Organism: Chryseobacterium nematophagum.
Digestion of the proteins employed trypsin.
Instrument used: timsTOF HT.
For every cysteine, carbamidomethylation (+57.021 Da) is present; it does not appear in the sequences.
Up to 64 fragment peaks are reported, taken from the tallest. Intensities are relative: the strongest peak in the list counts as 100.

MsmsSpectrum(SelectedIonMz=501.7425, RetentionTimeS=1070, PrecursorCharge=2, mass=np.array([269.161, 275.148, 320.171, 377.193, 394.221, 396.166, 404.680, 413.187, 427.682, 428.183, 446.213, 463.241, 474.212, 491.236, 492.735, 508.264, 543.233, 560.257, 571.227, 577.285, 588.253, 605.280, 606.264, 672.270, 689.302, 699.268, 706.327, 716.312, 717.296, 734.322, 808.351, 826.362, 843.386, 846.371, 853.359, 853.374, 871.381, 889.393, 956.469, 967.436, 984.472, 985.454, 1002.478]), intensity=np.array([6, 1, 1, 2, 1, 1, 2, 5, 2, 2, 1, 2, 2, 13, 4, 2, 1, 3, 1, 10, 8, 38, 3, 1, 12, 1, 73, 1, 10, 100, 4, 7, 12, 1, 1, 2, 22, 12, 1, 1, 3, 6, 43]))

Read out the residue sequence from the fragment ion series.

Precursor m/z 501.7425, charge 2+, neutral mass 1001.470 Da.

b ladder from the N-terminus, baseline proton = 1.007:
b2 320.171: +319.164 = a gap that may be R + Y (this step gives no order)
b3 377.193: +57.022 = G
b4 491.236: +114.043 = N
b5 605.280: +114.044 = N
b6 734.322: +129.042 = E
b7 871.381: +137.059 = H
From: last b ion; to: whole peptide (MH+ - H2O); difference: 113.09 = L/I

These singly charged ions give only part of the sequence: <gap 319.164>GNNEHL. L stands for leucine or isoleucine, which have the same mass.

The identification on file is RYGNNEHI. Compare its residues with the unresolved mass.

319.164: RY, 319.164 by calculation
Total: 1001.468 Da calculated, 1001.470 Da from the precursor.

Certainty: 0.99
Marked peaks: 269.161 [y2] | 320.171 [b2] | 377.193 [b3] | 427.682 [b7-NH3^2+] | 463.241 [a4] | 474.212 [b4-NH3] | 491.236 [b4] | 492.735 [parent-H2O^2+] | 577.285 [a5] | 588.253 [b5-NH3] | 605.280 [b5] | 706.327 [a6] | 716.312 [b6-H2O] | 717.296 [b6-NH3] | 734.322 [b6] | 843.386 [a7] | 846.371 [y7] | 853.374 [b7-H2O] | 871.381 [b7] | 1002.478 [parent]